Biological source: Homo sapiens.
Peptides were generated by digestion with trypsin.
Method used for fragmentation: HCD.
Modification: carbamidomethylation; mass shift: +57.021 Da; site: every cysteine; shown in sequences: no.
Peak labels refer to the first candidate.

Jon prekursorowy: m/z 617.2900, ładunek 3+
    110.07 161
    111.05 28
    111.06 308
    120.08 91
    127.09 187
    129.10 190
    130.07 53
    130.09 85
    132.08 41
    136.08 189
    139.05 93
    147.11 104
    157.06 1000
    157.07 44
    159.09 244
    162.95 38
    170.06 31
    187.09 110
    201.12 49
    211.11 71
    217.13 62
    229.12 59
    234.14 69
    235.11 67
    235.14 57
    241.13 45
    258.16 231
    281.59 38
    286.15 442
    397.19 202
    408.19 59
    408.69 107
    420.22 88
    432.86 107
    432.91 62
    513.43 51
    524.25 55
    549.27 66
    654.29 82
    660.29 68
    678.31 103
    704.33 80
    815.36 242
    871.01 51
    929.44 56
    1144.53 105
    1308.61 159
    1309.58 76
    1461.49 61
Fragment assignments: y1 +K (147.11), y2 +S (234.14), y3 +W (420.22), y4 +E (549.27), y5 +E (678.31), y6 +H (815.36), y6 2+ (408.19), y9 +DTL (1144.53), y10 2+ +Y (654.29), y1-H2O (129.10), y1-NH3 (130.09), y5-H2O (660.29), imm H (110.07), imm Y (136.08), imm W (159.09)
Rank 1: [Carbamyl]-DVWVYDTLHEEWSK
How sure: fairly confident, 90%
Other candidates: nothing close
Formula: C85H116N20O27
Intensity explained: 31%
Bond coverage: 8 of 13
Source protein: Ectoderm-neural cortex protein 1 (ENC1, O14682)
Position in protein: 357-370
Taxon: Homo sapiens